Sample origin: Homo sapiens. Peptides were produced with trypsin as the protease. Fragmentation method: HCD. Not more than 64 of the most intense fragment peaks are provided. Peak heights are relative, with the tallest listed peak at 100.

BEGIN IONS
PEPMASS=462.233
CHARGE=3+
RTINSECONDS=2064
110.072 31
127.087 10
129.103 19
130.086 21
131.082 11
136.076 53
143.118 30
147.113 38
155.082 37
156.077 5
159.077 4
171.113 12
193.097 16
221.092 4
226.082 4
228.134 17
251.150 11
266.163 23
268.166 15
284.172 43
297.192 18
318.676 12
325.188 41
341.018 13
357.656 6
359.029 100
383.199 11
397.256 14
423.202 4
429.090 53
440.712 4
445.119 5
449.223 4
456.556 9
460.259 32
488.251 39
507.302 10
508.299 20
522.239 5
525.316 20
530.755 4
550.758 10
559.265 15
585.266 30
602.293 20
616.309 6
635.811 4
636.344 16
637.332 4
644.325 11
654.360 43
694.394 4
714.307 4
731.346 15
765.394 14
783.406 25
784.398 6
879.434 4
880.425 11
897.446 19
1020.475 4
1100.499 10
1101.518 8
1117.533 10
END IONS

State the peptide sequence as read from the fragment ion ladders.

The precursor, m/z 462.233 with charge state 3+, has neutral mass 1383.677 Da.

We read the y series from the C-terminus, starting from water plus a proton (19.018):
y1 147.113: +128.095 = K
y2 284.172: +137.059 = H
y3 397.256: +113.084 = L/I
y4 525.316: +128.060 = Q
y5 654.360: +129.044 = E
y6 783.406: +129.046 = E
y7 897.446: +114.040 = N
y9 1117.533: +220.087 = possibly G + Y (order not shown)
The whole peptide (MH+) lies 267.15 above the last y ion, matching a stretch of undetermined residues

b series from the N-terminal end, starting value H+ (1.007):
b2 155.082: +154.075 = possibly G + P (order not shown)
b3 268.166: +113.084 = L/I
b4 325.188: +57.022 = G
b5 488.251: +163.063 = Y
b6 602.293: +114.042 = N
b7 731.346: +129.053 = E
b? 1101.518: +370.172 = a stretch of undetermined residues
(MH+ - H2O) less the final b ion: 265.16 = possibly H + K (order not shown)

Together the steps give {154.075}LGYNEEQLHK, with each open stretch written as its mass. L is written for L/I.

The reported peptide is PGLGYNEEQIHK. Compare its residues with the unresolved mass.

154.075 = PG (calculated 154.074)
Its calculated mass is 1383.678 Da, and the precursor gives 1383.677.

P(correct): 99%
Fragment matches: 110.072 = imm H, 127.087 = a2, 129.103 = y1-18, 130.086 = y1-17, 136.076 = imm Y, 143.118 = GL-28 internal, 147.113 = y1, 155.082 = b2, 171.113 = GL internal, 193.097 = GY-28 internal, 221.092 = GY internal, 228.134 = GLG internal, 251.150 = IH internal, 266.163 = y2-18, 268.166 = b3, 284.172 = y2, 297.192 = a4, 318.676 = y5-18^2+, 325.188 = b4, 383.199 = y6-18^2+, 397.256 = y3, 440.712 = y7-17^2+, 449.223 = y7^2+, 456.556 = precursor-17^3+, 460.259 = a5, 488.251 = b5, 507.302 = y4-18, 522.239 = y8-17^2+, 525.316 = y4, 530.755 = y8^2+, 550.758 = y9-17^2+, 559.265 = y9^2+, 585.266 = b6-17, 602.293 = b6, 635.811 = y11-17^2+, 636.344 = y5-18, 637.332 = y5-17, 644.325 = y11^2+, 654.360 = y5, 714.307 = b7-17, 731.346 = b7, 765.394 = y6-18, 783.406 = y6, 879.434 = y7-18, 880.425 = y7-17, 897.446 = y7, 1100.499 = y9-17, 1101.518 = b10, 1117.533 = y9